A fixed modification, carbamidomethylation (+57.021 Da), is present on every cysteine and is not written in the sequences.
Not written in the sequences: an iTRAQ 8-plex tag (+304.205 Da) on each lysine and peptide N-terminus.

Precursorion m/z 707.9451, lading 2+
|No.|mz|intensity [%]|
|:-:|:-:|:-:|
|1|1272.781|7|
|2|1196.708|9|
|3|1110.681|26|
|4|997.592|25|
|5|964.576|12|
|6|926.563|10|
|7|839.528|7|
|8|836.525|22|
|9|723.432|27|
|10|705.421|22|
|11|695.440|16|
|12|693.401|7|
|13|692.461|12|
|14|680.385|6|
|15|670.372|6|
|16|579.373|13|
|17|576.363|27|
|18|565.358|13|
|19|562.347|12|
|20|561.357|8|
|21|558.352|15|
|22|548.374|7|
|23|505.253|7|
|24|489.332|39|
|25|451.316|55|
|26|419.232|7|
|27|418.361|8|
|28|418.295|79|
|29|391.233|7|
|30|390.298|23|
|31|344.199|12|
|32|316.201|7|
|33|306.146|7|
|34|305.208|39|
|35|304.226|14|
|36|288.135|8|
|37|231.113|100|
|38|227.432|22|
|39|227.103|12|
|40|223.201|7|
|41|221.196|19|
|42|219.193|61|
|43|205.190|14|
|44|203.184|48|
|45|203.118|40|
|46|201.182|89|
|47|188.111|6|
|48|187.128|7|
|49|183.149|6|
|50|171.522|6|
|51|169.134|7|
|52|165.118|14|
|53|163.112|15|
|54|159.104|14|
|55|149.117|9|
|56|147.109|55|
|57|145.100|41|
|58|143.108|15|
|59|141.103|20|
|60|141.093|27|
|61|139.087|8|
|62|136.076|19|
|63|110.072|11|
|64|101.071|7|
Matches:
  IASFLQK (99%)
Modified residues: only the fixed ones
Formula: C52[13C]14H111N15[15N]2O16
Calculated monoisotopic mass: 1413.8805 Da
Bonds covered: 6 of 6
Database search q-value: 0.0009
Neutral mass: 1413.876 Da
Peak identities:
m/z 451.316: y1
m/z 579.373: y2
m/z 692.461: y3
m/z 839.528: y4
m/z 926.563: y5
m/z 997.592: y6
m/z 418.295: b1
m/z 489.332: b2
m/z 576.363: b3
m/z 723.432: b4
m/z 836.525: b5
m/z 964.576: b6
m/z 562.347: y2-NH3
m/z 558.352: b3-H2O
m/z 705.421: b4-H2O
m/z 390.298: a1
m/z 548.374: a3
m/z 695.440: a4
m/z 288.135: int(ASF-H2O)
m/z 306.146: int(ASF)
m/z 101.071: Imm-Q

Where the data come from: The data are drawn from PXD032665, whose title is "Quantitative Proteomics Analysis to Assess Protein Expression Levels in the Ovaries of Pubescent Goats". Taxon: Capra hircus. Conditions of this sample: strain: Anhui white goat; material: ovary; itraq mix: prepubertal and pubertal ovaries. Protease for the digest: trypsin. MS instrument: Q Exactive HF.